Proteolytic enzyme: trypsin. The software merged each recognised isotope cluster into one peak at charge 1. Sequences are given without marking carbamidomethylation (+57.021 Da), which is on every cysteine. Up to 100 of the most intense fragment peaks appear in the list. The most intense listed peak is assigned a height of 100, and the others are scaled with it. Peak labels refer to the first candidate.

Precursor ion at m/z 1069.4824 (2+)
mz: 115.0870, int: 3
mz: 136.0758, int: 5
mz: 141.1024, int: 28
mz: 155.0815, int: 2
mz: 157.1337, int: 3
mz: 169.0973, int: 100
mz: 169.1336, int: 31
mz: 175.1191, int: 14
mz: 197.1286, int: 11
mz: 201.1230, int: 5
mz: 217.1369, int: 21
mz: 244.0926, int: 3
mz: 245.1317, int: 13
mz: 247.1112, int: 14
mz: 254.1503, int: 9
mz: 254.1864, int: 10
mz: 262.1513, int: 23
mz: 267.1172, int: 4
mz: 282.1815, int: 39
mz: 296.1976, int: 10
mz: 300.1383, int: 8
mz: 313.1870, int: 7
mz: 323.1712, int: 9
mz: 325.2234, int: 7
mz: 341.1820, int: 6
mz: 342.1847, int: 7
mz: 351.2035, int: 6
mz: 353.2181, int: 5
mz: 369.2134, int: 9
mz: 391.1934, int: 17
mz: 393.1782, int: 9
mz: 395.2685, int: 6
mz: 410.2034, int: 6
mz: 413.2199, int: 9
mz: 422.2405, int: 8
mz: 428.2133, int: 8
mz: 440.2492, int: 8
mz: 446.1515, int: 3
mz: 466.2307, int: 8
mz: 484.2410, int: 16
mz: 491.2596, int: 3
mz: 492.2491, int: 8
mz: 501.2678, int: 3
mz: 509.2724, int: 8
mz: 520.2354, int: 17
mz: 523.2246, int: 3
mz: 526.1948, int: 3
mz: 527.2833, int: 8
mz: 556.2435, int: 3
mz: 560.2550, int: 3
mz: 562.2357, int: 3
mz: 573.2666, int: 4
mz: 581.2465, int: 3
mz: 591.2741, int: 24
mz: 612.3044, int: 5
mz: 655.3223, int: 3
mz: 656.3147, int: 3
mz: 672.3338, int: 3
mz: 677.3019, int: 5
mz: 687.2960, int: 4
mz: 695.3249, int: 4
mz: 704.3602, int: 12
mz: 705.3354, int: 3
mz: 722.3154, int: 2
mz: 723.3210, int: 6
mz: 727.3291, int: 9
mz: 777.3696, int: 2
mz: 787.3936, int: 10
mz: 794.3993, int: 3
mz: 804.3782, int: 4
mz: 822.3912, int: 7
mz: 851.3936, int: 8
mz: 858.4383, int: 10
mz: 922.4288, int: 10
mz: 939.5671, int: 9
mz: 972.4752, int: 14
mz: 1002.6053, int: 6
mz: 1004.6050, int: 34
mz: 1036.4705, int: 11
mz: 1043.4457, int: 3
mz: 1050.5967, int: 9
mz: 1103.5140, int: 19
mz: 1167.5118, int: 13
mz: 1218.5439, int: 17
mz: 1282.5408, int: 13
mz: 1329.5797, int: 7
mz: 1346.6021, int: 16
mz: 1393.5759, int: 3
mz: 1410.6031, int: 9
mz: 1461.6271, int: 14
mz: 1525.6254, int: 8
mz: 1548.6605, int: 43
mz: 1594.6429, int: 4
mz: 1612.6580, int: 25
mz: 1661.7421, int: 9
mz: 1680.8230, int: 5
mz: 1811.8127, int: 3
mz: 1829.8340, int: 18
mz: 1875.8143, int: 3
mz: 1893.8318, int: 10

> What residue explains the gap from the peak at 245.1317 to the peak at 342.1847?
A gap of 97.0530 fits proline (P), residue mass 97.0528.

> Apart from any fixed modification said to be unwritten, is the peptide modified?
Yes, list oxidation on M13.

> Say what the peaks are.
175.1191 [y1], 262.1513 [y2], 391.1934 [y3], 520.2354 [y4], 591.2741 [y5], 704.3602 [y6], 851.3936 [y7], 922.4288 [y8], 1036.4705 [y9], 1167.5118 [y10], 1282.5408 [y11], 1410.6031 [y12], 1525.6254 [y13], 1612.6580 [y14], 1893.8318 [y17], 245.1317 [b2], 342.1847 [b3], 413.2199 [b4], 573.2666 [y5-H2O], 787.3936 [y7-CH4SO], 858.4383 [y8-CH4SO], 972.4752 [y9-CH4SO], 1103.5140 [y10-CH4SO], 1218.5439 [y11-CH4SO], 1346.6021 [y12-CH4SO], 1393.5759 [y12-NH3], 1461.6271 [y13-CH4SO], 1548.6605 [y14-CH4SO], 1594.6429 [y14-H2O], 1661.7421 [y15-CH4SO], 1829.8340 [y17-CH4SO], 1875.8143 [y17-H2O], 217.1369 [a2], 282.1815 [internal PAI], 300.1383 [internal MPA], 369.2134 [internal PAIS], 446.1515 [internal SDQD], 484.2410 [internal PAISD], 612.3044 [internal PAISDQ]

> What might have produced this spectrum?
LMPAISDQDMNAM(ox)LAEESR, high, 99%

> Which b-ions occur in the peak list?
b2, b3 and b4.

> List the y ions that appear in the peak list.
y1, y2, y3, y4, y5, y6, y7, y8, y9, y10, y11, y12, y13, y14 and y17.

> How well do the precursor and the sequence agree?
The calculated m/z comes out at 1069.4818, for an error of +0.6 ppm.